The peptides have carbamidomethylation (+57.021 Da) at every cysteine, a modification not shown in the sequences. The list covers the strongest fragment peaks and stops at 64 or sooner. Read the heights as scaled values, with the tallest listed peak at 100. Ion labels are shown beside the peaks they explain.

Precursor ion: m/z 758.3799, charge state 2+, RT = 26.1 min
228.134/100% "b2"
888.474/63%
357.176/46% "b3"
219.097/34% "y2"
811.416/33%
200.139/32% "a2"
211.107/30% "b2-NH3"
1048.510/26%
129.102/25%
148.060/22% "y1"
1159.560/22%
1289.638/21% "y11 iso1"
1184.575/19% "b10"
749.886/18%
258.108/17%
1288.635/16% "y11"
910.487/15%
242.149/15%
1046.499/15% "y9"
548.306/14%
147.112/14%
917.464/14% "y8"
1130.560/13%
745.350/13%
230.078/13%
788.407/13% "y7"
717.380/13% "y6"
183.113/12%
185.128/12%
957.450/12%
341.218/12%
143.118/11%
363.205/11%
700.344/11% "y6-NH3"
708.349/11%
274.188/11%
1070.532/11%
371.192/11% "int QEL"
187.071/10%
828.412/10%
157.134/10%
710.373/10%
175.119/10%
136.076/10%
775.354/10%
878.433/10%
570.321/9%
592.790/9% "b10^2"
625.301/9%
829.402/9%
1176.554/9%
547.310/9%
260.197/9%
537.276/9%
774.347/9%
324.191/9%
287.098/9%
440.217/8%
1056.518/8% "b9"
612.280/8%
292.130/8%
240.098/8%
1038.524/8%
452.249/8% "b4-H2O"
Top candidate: VQELEEAKEQIAE, high, 99%
Elemental formula: C64H106N16O26
Calculated monoisotopic mass: 1514.7464 Da
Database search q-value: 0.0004
Termini: one end was not made by the enzyme

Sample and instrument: For digestion, trypsin was used. Ion dissociation was performed by HCD.